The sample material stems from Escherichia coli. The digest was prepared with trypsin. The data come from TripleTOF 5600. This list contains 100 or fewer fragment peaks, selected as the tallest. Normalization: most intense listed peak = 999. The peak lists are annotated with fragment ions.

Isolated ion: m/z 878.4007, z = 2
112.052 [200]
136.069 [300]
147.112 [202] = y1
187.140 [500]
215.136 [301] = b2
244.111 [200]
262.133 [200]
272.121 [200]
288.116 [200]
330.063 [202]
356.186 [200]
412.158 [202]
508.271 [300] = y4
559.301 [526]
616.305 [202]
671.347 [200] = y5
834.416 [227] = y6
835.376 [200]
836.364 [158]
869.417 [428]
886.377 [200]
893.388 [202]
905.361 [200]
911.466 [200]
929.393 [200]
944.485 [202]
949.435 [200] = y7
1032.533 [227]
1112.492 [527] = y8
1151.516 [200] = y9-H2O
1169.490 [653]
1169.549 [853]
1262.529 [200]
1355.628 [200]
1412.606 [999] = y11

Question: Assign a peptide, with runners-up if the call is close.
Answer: TLEGWGYDYYVFDK
Estimated confidence: 99%